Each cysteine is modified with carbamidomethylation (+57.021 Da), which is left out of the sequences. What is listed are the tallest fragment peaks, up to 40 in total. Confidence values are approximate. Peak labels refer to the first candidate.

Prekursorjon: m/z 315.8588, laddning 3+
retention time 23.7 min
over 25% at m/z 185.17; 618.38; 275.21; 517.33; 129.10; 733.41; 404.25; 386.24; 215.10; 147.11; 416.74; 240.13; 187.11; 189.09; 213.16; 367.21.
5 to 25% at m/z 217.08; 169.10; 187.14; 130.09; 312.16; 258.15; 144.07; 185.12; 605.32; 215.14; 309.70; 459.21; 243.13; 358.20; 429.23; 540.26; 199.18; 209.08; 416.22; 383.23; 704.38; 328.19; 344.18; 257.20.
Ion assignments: 147.11 y1 +K | 275.21 y2 +K | 404.25 y3 +E | 517.33 y4 +I | 618.38 y5 +T | 309.70 y5 2+ | 733.41 y6 +D | 367.21 y6 2+ | 416.74 y7 2+ +V | 213.16 b2 +LV | 328.19 b3 +D | 429.23 b4 +T | 129.10 y1-H2O | 130.09 y1-NH3 | 257.20 y2-H2O | 386.24 y3-H2O | 358.20 y6-H2O 2+ | 185.17 a2 | 187.11 int(VD-CO) | 187.14 int(TI-CO) | 189.09 int(DT-CO) | 215.10 int(VD) | 215.14 int(TI) | 217.08 int(DT) | 240.13 int(EK-H2O) | 243.13 int(IE) | 258.15 int(EK) | 344.18 int(TIE) | 459.21 int(DTIE)
Call: LVDTIEKK
ID confidence: 99%
Monoisotopic mass: 944.5542 Da
Mass error: +0.3 ppm
Share of listed intensity explained: 88%
Protein match: Guanylate-binding protein 4 (GBP4, Q96PP9)
Protein positions: 398-405
Neutral mass: 944.555 Da
Order taken from the database: none

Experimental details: Sampled organism(s): Homo sapiens. The digesting enzyme was trypsin. MS2 fragmentation method: HCD.